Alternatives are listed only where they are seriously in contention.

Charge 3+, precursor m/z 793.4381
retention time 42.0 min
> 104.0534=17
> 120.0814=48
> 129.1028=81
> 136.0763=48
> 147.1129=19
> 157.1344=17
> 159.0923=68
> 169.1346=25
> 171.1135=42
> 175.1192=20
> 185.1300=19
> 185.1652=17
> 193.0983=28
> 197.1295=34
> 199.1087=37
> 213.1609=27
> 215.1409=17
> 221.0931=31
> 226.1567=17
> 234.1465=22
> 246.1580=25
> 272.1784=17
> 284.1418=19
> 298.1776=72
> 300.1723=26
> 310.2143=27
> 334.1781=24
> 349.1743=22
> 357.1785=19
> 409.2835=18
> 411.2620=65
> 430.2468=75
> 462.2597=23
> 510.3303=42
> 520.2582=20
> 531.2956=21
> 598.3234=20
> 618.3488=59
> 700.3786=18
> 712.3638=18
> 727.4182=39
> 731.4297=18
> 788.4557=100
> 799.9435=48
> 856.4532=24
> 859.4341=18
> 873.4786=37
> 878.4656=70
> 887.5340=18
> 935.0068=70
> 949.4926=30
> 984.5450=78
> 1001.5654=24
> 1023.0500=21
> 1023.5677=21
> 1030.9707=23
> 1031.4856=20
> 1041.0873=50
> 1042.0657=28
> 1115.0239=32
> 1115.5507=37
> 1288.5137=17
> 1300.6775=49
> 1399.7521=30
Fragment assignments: 120.08: imm(F), 129.10: y1-H2O, 136.08: imm(Y), 147.11: y1, 159.09: imm(W), 193.10: a2, 221.09: b2, 234.15: y2, 334.18: b3, 349.17: y3, 462.26: y4, 520.26: b4, 598.32: internal-PKGDTV, 618.35: y6, 731.43: y7, 788.46: y8, 799.94: y16^2, 873.48: y17^2, 887.53: y9, 984.55: y10-NH3, 1001.57: y10, 1023.05: y19^2
Call: GYIWLFPKGDTVNVGIGVIDSK - 0.99
Modified residues: none
Elemental formula: C112H172N26O31
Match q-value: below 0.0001
Source protein: Digeranylgeranylglycerophospholipid reductase (MMP0388, Q6M083)
Residues: 205-226
Measured neutral mass: 2377.292 Da
Order taken from the database: G1-Y2, P7-V12, G17-V18
Probably co-isolated: TPVLVLGDAIVGQMKEPVTPWK (3+, m/z 793.44): 199.11: b2, 298.18: b3, 411.26: b4, 430.25: y3, 510.33: b5, 531.30: y4, 727.42: y6, 1300.68: y11, 1399.75: y12

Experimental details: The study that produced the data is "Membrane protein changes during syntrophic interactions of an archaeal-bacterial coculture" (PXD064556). Species in the dataset: Nitratidesulfovibrio vulgaris str. Hildenborough and Methanococcus maripaludis S2. Conditions of this sample: material: whole cells; medium: CCMA medium, anaerobic, 37 °C; time: stationary phase. The protease here was trypsin. Which instrument and fragmentation? Orbitrap Exploris 480 and HCD.